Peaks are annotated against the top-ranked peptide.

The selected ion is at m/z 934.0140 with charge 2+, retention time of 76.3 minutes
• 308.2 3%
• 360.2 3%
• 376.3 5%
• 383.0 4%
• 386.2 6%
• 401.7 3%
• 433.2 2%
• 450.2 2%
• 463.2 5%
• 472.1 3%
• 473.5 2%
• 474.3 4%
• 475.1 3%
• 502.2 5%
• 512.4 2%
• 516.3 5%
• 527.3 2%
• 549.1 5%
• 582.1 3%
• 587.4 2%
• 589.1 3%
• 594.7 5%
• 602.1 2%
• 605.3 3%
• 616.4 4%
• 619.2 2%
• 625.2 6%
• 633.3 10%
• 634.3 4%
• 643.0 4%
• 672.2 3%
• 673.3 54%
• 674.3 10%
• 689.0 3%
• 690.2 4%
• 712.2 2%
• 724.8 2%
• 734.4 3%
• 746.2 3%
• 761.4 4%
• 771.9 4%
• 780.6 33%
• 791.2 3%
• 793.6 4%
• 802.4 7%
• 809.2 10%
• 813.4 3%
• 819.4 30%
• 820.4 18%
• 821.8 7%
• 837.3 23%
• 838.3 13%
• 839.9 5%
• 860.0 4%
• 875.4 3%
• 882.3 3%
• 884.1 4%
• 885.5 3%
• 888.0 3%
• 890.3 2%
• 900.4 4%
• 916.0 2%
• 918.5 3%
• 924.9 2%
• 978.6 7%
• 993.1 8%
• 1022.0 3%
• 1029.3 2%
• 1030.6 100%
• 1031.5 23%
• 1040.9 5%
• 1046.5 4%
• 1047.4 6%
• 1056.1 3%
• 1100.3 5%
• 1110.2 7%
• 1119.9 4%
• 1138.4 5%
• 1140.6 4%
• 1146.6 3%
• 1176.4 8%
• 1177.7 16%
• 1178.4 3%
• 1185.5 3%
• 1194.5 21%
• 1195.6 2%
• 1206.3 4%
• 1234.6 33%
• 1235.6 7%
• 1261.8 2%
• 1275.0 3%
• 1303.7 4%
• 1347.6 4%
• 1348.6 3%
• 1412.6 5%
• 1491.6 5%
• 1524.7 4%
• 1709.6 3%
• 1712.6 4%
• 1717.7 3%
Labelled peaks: {"376.3": "y1", "463.2": "y2", "673.3": "y4", "820.4": "y5", "1030.6": "y7", "1177.7": "y8", "1234.6": "y9", "780.6": "y12^2+", "308.2": "b3", "633.3": "b6", "690.2": "b7", "837.3": "b8", "1047.4": "b10", "1194.5": "b11", "1491.6": "b14", "502.2": "b5-18", "672.2": "b7-18", "819.4": "b8-18", "605.3": "a6", "634.3": "b6 isotope", "674.3": "y4 isotope", "838.3": "b8 isotope", "1031.5": "y7 isotope", "1195.6": "b11 isotope", "1235.6": "y9 isotope"}
Suggested sequence: SGYPDIGFPLFPLSK(tmt) 99%
Modifications: a TMT 6/10/11-plex tag on K15 | Molecular formula: C88[13C]4H136N17[15N]O23 | Precursor mass error: +0.2 ppm | Explained intensity: 60% | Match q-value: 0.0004 | From protein: (E3-independent) E2 ubiquitin-conjugating enzyme (UBE2O, Q9C0C9) | Species: Homo sapiens | Precursor neutral mass: 1866.013 Da

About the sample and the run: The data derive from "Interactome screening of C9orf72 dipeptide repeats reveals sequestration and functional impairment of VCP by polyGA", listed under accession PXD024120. The sample was obtained from Homo sapiens. The digesting enzyme was trypsin. Note that the data were acquired on Orbitrap Fusion Lumos with CID fragmentation. Fragments were measured at unit resolution, so match them within 0.5 m/z.